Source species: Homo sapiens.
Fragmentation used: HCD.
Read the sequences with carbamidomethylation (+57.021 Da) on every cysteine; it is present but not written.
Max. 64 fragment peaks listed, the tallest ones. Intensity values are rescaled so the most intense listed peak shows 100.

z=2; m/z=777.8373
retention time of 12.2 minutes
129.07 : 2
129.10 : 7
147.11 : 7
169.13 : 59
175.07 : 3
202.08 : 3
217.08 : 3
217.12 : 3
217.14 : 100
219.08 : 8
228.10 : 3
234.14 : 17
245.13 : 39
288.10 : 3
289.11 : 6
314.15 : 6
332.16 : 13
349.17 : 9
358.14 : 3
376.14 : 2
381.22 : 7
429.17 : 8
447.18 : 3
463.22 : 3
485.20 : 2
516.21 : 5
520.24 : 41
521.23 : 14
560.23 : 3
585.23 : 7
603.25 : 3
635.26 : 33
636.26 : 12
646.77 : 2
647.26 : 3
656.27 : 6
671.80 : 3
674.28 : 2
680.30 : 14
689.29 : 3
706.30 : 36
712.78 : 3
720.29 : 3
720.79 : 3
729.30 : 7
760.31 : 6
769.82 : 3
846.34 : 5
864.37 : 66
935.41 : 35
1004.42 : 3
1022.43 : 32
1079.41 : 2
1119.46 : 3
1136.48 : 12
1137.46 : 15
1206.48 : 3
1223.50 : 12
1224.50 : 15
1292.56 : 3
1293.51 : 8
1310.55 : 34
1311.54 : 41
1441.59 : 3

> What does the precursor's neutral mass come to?
1553.660 Da, calculated as (m/z − 1.00728) × 2.

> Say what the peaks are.
y1 +K = 147.11, y2 +S = 234.14, y3 +D = 349.17, y4 +N = 463.22, y5 +G = 520.24, y6 +N[Deamidated] = 635.26, y7 +A = 706.30, y9 +SA = 864.37, y10 +A = 935.41, y11 +S = 1022.43, y12 +N = 1136.48, y13 +S = 1223.50, y14 +S = 1310.55, y15 +M = 1441.59, b2 +IM = 245.13, b3 +S = 332.16, y1-H2O = 129.10, y2-NH3 = 217.12, y8-NH3 = 760.31, y11-H2O = 1004.42, y12-NH3 = 1119.46, y12-NH3²⁺ = 560.23, y14-NH3 = 1293.51, y14-H2O²⁺ = 646.77, y14-NH3²⁺ = 647.26, y15-NH3²⁺ = 712.78, b3-H2O = 314.15, b5-NH3 = 516.21, b6-NH3 = 603.25, b7-NH3 = 674.28, a2 = 217.14, SS internal = 175.07, SN internal = 202.08, MS internal = 219.08, SSN internal = 289.11, AN[Deamidated]GN internal = 358.14, SSNS internal = 376.14, y13 iso1 = 1224.50

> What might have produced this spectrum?
IMSSNSASAAN[Deamidated]GNDSK (0.98)

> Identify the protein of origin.
Polypyrimidine tract-binding protein 1 (PTBP1, P26599), residues 30 to 45.

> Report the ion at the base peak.
The peak at m/z 217.14 comes from a2, that is, the first 2 residues (IM), charge 1+, minus CO.

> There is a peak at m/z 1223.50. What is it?
The ion observed at m/z 1223.50 is y13. It represents the last 13 residues (SNSASAANGNDSK), charge 1+.